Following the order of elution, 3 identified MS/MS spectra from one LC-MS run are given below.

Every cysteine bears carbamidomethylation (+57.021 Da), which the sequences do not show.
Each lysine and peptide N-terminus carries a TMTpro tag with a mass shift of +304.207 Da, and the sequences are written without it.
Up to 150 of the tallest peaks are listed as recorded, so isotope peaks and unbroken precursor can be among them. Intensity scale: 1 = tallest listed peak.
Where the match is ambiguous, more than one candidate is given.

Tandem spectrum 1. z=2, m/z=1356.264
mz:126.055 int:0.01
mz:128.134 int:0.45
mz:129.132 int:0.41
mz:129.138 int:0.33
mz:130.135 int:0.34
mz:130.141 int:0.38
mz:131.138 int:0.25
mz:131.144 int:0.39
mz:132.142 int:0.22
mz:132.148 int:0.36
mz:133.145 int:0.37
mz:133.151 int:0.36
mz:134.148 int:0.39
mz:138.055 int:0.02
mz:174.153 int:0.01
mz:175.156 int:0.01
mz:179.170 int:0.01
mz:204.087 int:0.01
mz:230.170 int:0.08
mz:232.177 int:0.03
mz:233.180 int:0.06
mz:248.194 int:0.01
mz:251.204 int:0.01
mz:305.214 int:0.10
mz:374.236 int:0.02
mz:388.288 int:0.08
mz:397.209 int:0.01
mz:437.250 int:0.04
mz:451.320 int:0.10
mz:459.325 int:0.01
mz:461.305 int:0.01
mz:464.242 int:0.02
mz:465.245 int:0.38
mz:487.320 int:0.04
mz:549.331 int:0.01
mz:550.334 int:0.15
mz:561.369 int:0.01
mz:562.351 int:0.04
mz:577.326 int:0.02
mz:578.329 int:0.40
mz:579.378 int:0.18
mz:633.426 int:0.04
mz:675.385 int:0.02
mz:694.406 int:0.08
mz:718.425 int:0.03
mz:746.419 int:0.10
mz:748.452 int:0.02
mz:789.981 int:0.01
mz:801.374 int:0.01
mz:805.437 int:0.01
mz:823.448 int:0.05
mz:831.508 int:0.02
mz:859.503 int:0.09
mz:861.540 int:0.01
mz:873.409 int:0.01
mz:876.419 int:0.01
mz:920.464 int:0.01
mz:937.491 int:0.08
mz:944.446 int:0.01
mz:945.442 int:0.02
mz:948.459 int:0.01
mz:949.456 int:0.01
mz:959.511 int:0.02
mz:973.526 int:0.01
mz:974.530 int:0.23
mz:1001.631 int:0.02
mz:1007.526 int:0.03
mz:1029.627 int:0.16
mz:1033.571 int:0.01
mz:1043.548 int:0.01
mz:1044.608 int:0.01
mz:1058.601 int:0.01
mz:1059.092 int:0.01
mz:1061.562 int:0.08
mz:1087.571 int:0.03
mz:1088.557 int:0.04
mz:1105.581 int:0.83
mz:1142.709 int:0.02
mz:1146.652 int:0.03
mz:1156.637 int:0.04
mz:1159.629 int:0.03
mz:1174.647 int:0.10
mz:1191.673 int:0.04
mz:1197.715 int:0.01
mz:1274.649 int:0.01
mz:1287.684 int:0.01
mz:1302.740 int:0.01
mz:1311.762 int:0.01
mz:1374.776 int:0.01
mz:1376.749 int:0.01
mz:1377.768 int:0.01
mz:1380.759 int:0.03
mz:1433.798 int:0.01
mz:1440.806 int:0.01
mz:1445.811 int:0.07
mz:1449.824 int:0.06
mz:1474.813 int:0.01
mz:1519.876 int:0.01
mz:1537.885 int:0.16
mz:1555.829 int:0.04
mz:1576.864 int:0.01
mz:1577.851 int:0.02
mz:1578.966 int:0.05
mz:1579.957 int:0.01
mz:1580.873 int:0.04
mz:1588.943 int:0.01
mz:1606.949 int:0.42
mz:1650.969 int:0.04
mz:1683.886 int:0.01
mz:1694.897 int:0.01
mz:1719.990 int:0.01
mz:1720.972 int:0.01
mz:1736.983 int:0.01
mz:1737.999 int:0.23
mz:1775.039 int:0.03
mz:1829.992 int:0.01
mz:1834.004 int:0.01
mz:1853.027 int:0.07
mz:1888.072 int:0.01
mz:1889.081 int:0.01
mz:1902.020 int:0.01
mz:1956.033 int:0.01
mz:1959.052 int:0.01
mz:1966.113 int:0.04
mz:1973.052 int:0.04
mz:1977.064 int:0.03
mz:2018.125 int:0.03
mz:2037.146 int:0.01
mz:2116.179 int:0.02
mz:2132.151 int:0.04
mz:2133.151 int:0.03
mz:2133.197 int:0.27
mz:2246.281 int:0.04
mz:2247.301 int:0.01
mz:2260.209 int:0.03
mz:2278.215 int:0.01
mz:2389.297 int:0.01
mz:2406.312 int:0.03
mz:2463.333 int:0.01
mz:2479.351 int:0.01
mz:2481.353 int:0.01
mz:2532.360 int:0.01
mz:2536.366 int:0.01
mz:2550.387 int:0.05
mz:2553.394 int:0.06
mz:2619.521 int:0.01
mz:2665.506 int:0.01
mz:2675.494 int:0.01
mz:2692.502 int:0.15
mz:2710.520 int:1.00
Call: CIPALDSLKPANEDQK (confidence 0.99)
Molecular formula: C100[13C]21H202N24[15N]6O36S | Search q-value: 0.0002
Matched peaks: reporter ion at 128.134, reporter ion at 129.132, reporter ion at 129.138, reporter ion at 130.135, reporter ion at 130.141, reporter ion at 131.138, reporter ion at 131.144, reporter ion at 132.142, reporter ion at 132.148, reporter ion at 133.145, reporter ion at 133.151, reporter ion at 134.148, tag ion at 305.214, int(PALD) at 397.209, a1 at 437.250, y1 at 451.320, b1 at 465.245, a2 at 550.334, y2-H2O at 561.369, y2-NH3 at 562.351, b2 at 578.329, y2 at 579.378, int(SLK) at 633.426, b3 at 675.385, y3 at 694.406, a4 at 718.425, b4 at 746.419, int(DSLK) at 748.452, y4-H2O at 805.437, y4 at 823.448, a5 at 831.508, b5 at 859.503, y5-NH3 at 920.464, y5 at 937.491, b6 at 974.530, a7 at 1033.571, b7-H2O at 1043.548, y14-H2O++ at 1058.601, b7 at 1061.562, y7-H2O at 1087.571, y7-NH3 at 1088.557, y7 at 1105.581, a8 at 1146.652, b8-H2O at 1156.637, b8 at 1174.647, y8-H2O at 1519.876, y8 at 1537.885, b9-H2O at 1588.943, b9 at 1606.949, y9 at 1650.969, y10-H2O at 1719.990, y10-NH3 at 1720.972, y10 at 1737.999, b11 at 1775.039, y11 at 1853.027, y12 at 1966.113, b13 at 2018.125, y13 at 2037.146, y14-H2O at 2116.179

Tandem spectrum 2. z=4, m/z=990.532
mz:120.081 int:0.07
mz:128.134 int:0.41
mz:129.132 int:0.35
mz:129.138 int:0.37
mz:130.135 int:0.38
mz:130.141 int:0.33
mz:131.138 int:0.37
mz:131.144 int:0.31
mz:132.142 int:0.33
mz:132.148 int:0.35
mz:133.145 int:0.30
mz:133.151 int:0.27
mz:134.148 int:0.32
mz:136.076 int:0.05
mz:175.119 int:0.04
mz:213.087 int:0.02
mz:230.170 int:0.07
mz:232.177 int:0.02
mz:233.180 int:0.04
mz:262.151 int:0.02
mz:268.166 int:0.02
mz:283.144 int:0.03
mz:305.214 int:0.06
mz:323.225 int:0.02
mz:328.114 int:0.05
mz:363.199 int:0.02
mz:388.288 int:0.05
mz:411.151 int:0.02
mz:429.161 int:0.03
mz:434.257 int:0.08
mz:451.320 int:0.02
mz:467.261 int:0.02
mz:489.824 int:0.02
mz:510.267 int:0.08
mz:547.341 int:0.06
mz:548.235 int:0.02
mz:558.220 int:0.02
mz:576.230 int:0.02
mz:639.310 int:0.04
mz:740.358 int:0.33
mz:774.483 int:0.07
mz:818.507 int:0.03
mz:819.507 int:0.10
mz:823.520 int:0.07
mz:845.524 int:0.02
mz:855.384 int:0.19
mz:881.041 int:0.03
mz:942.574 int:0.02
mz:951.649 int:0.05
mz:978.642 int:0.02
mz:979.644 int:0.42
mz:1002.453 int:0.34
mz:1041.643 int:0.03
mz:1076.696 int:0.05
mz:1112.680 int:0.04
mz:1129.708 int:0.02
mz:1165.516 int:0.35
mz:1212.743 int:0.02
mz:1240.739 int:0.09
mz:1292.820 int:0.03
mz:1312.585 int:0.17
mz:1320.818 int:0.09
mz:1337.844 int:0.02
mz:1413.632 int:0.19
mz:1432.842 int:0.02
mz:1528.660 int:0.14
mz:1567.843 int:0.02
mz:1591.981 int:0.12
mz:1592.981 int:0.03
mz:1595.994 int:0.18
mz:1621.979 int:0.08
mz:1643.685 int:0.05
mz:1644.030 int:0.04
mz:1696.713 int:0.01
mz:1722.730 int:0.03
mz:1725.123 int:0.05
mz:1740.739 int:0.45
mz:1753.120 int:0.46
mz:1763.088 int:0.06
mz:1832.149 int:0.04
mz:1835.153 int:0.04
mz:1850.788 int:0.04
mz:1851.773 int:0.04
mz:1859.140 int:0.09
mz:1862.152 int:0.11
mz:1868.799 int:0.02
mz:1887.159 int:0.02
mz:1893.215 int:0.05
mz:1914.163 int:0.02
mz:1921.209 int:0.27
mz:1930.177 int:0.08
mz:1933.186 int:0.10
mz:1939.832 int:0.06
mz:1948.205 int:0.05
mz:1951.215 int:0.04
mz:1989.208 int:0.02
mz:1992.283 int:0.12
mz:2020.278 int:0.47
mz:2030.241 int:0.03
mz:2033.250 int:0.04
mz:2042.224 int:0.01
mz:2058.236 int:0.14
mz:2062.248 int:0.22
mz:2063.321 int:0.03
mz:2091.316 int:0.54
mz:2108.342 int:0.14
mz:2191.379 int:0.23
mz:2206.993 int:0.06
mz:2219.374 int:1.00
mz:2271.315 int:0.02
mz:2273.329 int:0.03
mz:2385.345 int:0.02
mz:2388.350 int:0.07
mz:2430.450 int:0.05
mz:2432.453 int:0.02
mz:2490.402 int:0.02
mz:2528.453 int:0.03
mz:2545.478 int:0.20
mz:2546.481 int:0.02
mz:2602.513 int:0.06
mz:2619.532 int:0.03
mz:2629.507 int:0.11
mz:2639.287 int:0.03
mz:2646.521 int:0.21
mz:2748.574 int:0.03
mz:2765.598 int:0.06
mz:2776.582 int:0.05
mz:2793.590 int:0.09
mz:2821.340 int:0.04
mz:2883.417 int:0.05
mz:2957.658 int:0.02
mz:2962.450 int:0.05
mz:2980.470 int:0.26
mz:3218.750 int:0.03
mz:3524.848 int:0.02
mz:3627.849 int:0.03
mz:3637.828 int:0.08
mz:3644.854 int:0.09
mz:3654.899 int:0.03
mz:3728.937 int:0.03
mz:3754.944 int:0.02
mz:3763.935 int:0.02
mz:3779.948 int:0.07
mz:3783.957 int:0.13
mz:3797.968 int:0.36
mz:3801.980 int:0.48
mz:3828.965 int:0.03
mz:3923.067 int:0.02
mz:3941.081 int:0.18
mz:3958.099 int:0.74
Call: EIKPPFKPAVAQPDDTFYFDTEFTSR (confidence 0.99)
Molecular formula: C166[13C]21H279N35[15N]6O52 | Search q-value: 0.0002
Matched peaks: imm. F at 120.081, reporter ion at 128.134, reporter ion at 129.132, reporter ion at 129.138, reporter ion at 130.135, reporter ion at 130.141, reporter ion at 131.138, reporter ion at 131.144, reporter ion at 132.142, reporter ion at 132.148, reporter ion at 133.145, reporter ion at 133.151, reporter ion at 134.148, imm. Y at 136.076, y1 at 175.119, int(PD) at 213.087, y2 at 262.151, int(PAV) at 268.166, tag ion at 305.214, int(PDD) at 328.114, y3 at 363.199, int(PDDT) at 429.161, b1 at 434.257, int(PAVAQ) at 467.261, y4 at 510.267, b2 at 547.341, int(PDDTF) at 576.230, y5 at 639.310, y6 at 740.358, int(KPPF) at 774.483, int(PFKPA) at 845.524, y7 at 855.384, int(PPFKPA) at 942.574, a3 at 951.649, b3 at 979.644, y8 at 1002.453, b4 at 1076.696, y9 at 1165.516, a6 at 1292.820, y10 at 1312.585, b6 at 1320.818, y11 at 1413.632, y12 at 1528.660, y13 at 1643.685, y14-H2O at 1722.730, a7 at 1725.123, y14 at 1740.739, b7 at 1753.120, b8-H2O at 1832.149, y15-H2O at 1850.788, y15 at 1868.799, a9 at 1893.215, b9 at 1921.209, y16 at 1939.832, a10 at 1992.283, b10 at 2020.278, a11 at 2063.321, b11 at 2091.316, a12 at 2191.379, y19 at 2206.993, b12 at 2219.374, b15-H2O at 2528.453, b16-H2O at 2629.507, y20 at 2639.287, b17-H2O at 2776.582, y22 at 2883.417, b18 at 2957.658, y23-H2O at 2962.450, y23 at 2980.470

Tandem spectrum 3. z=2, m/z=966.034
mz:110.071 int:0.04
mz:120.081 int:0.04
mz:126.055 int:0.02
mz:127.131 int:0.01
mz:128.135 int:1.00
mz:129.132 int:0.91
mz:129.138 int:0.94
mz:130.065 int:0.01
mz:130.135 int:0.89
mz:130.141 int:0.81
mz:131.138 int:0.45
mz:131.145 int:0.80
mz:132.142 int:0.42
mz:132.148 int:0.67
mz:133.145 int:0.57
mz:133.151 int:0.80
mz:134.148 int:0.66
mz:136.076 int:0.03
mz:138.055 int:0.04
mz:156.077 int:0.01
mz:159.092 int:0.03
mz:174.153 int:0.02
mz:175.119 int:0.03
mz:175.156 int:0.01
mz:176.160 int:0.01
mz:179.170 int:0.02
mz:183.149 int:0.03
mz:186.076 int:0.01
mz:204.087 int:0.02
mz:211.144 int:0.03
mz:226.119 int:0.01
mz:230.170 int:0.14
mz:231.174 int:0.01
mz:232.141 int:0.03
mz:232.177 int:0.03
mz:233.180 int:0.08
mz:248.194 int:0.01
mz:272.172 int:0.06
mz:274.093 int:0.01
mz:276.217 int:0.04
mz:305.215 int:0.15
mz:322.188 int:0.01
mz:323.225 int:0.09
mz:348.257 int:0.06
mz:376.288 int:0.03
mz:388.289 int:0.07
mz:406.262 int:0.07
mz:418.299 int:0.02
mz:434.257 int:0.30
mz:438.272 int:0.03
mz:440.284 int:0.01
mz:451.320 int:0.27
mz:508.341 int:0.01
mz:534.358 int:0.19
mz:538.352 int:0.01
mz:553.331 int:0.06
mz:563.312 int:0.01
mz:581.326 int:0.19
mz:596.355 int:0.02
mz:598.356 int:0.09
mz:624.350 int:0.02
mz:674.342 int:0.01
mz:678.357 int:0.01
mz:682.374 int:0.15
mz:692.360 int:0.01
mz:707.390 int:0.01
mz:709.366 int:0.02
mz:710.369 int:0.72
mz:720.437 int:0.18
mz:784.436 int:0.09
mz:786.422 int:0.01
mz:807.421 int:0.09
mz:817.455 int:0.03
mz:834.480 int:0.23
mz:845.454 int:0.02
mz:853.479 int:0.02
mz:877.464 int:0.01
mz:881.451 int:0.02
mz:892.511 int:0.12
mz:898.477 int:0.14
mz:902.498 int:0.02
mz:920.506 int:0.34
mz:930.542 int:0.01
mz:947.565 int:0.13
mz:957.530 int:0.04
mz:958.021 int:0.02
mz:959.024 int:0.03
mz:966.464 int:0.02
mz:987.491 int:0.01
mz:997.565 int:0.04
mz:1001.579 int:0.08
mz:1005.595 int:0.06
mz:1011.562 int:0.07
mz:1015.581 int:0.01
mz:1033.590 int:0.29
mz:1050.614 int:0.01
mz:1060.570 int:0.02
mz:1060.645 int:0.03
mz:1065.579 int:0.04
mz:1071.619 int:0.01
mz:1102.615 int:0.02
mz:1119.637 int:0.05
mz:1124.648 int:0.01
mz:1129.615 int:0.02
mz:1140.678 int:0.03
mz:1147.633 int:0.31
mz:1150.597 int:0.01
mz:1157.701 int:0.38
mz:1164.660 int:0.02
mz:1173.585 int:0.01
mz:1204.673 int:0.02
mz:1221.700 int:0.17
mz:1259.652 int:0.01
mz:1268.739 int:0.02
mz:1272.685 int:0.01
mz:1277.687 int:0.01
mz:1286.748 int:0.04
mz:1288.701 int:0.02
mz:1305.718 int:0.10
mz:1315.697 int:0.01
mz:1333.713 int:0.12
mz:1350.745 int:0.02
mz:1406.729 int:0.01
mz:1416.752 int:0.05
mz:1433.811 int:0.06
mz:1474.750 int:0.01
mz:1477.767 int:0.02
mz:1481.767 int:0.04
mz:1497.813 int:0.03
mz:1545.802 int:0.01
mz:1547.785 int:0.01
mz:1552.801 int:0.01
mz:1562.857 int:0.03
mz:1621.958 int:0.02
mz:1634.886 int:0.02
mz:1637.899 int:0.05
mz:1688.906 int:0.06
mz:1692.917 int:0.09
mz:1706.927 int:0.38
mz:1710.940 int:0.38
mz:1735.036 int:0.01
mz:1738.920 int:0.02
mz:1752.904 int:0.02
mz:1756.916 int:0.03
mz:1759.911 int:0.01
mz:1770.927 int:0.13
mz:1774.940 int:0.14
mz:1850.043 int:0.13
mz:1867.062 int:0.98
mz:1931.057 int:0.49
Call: EFEPLLNWM[+15.9949]K (confidence 0.99)
Molecular formula: C78[13C]14H141N15[15N]4O23S | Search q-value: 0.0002
Matched peaks: imm. F at 120.081, reporter ion at 127.131, reporter ion at 128.135, reporter ion at 129.132, reporter ion at 129.138, reporter ion at 130.135, reporter ion at 130.141, reporter ion at 131.138, reporter ion at 131.145, reporter ion at 132.142, reporter ion at 132.148, reporter ion at 133.145, reporter ion at 133.151, reporter ion at 134.148, imm. W at 159.092, tag ion at 305.215, a1 at 406.262, b1 at 434.257, int(PLLN) at 438.272, y1 at 451.320, y2-CH4SO at 534.358, a2 at 553.331, b2-H2O at 563.312, b2 at 581.326, y2 at 598.356, int(PLLNW) at 624.350, a3 at 682.374, b3-H2O at 692.360, b3 at 710.369, y3-CH4SO at 720.437, y3 at 784.436, b4 at 807.421, y4-CH4SO at 834.480, y4-NH3 at 881.451, a5 at 892.511, y4 at 898.477, b5-H2O at 902.498, b5 at 920.506, y5-CH4SO at 947.565, prec-NH3++ at 957.530, a6 at 1005.595, y5 at 1011.562, b6-H2O at 1015.581, b6 at 1033.590, y6-CH4SO at 1060.645, a7 at 1119.637, y6 at 1124.648, b7-H2O at 1129.615, b7 at 1147.633, y7-CH4SO at 1157.701, y7-NH3 at 1204.673, y7 at 1221.700, y8-CH4SO at 1286.748, a8 at 1305.718, b8-H2O at 1315.697, b8 at 1333.713, y8 at 1350.745, b9-CH4SO at 1416.752, y9-CH4SO at 1433.811, y9 at 1497.813, prec at 1931.057

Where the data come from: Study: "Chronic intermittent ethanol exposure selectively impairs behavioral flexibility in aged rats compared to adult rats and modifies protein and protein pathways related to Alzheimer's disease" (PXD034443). The sample under study is from Rattus norvegicus. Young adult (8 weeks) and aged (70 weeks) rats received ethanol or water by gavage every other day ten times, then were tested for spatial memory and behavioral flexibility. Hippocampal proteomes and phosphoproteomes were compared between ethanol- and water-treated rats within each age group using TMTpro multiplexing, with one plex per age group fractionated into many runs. Sample details: material: hippocampus; time: aged (70 weeks old at start); tmt mix: ethanol gavage and water gavage rats; fraction: 9. Digestion protease: trypsin. The instrument was Q Exactive HF.